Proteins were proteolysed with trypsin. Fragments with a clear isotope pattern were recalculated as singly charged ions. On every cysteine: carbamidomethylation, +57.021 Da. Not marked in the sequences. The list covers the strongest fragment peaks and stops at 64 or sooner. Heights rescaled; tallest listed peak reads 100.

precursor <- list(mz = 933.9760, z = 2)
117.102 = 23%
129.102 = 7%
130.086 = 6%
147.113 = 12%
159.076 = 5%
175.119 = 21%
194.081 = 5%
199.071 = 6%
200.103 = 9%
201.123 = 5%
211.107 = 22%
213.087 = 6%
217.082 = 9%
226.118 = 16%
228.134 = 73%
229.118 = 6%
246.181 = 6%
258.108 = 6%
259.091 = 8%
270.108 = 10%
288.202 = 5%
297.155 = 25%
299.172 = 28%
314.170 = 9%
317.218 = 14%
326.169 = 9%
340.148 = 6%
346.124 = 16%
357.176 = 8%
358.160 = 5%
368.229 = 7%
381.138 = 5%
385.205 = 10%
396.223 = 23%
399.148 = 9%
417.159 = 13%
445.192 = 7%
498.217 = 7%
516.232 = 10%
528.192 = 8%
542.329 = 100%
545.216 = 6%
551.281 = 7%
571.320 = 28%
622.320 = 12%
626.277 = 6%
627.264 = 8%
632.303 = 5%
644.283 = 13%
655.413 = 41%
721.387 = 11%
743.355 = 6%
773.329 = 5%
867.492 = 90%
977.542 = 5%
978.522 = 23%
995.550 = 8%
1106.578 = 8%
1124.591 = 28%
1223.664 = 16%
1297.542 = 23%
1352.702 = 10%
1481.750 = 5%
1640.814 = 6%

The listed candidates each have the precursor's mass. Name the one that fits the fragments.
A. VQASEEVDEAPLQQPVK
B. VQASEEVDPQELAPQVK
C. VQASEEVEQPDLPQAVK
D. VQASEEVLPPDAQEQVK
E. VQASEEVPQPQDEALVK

Option C.

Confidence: firm
Identified fragments:
  129.102 y1-H2O
  130.086 y1-NH3
  147.113 y1
  159.076 AS internal
  199.071 SE-H2O internal
  200.103 QA internal
  201.123 EV-CO internal
  211.107 b2-NH3
  213.087 PD internal
  217.082 SE internal
  226.118 QP internal
  228.134 b2
  229.118 EV internal
  246.181 y2
  258.108 EQ internal
  259.091 EE internal
  297.155 PQA internal
  299.172 b3
  317.218 y3
  326.169 PDL internal
  340.148 EEV-H2O internal
  346.124 SEE internal
  357.176 VEQ internal
  358.160 EEV internal
  396.223 PQAV internal
  417.159 ASEE internal
  445.192 SEEV internal
  498.217 b5-NH3
  542.329 y5
  551.281 PDLPQ internal
  622.320 PDLPQA internal
  626.277 b6-H2O
  627.264 b6-NH3
  644.283 b6
  655.413 y6
  743.355 b7
  867.492 y8
  977.542 y9-H2O
  978.522 y9-NH3
  995.550 y9
  1106.578 y10-H2O
  1124.591 y10
  1223.664 y11
  1352.702 y12
  1481.750 y13